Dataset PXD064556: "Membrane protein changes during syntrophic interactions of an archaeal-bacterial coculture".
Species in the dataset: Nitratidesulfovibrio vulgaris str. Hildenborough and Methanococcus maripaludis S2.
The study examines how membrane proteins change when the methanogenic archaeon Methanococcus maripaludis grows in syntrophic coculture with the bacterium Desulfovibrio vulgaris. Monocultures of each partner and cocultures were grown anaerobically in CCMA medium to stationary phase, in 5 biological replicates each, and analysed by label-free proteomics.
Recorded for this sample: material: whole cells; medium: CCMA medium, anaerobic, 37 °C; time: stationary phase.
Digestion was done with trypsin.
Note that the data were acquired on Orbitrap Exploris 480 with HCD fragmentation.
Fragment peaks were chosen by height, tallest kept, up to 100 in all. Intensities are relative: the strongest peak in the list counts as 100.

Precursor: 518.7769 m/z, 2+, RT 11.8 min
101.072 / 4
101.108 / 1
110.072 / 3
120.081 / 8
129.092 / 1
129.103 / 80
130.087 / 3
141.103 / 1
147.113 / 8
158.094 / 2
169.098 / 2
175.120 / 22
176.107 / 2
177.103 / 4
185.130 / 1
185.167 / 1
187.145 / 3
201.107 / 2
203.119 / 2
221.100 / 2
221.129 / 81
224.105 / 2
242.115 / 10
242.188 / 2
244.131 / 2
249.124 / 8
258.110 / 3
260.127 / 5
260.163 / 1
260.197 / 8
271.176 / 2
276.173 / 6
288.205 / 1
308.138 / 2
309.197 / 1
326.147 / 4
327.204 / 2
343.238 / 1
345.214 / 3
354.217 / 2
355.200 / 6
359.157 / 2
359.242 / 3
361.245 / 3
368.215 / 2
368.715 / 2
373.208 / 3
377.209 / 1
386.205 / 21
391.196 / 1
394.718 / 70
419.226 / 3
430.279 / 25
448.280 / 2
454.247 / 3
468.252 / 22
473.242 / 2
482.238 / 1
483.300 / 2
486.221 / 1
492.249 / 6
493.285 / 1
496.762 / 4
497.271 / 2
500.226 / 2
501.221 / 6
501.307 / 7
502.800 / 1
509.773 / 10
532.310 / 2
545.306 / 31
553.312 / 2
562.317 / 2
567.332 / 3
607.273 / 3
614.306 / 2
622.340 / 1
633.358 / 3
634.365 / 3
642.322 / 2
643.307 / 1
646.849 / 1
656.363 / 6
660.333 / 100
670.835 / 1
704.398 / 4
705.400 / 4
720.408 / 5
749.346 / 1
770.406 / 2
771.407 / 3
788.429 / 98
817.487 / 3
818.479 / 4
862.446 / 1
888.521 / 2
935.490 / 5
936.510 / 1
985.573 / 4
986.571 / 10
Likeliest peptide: TFKDDAAIR - near certain, 99%
Modified residues: none
Error: +4.2 ppm
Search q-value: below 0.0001
From protein: Large ribosomal subunit protein uL30 (rpmD, Q72CG2)
Taxon: Nitratidesulfovibrio vulgaris
Measured neutral mass: 1035.539 Da
Marked peaks: 101.108 -> imm K, 120.081 -> imm F, 158.094 -> y1-NH3+, 175.120 -> y1+, 185.130 -> internal AI, 221.129 -> a2+, 244.131 -> internal KD, 249.124 -> b2+, 258.110 -> internal DAA, 271.176 -> y2-NH3+, 276.173 -> internal FK, 288.205 -> y2+, 359.157 -> internal KDD, 359.242 -> y3+, 386.205 -> y7-NH3++, 391.196 -> internal FKD, 394.718 -> y7++, 430.279 -> y4+, 468.252 -> y8++, 492.249 -> b4+, 509.773 -> prec-H2O++, 545.306 -> y5+, 607.273 -> b5+, 642.322 -> y6-H2O+, 643.307 -> y6-NH3+, 660.333 -> y6+, 749.346 -> b7+, 771.407 -> y7-NH3+, 788.429 -> y7+, 935.490 -> y8+
Probable second peptide in the scan: IKTSHPAIATLGSQK/3 at m/z 517.97, with 147.113 -> y1+, 242.188 -> b2+, 343.238 -> b3+, 419.226 -> y4+, 532.310 -> y5+, 633.358 -> y6+, 704.398 -> y7+, 817.487 -> y8+, 888.521 -> y9+, 985.573 -> y10+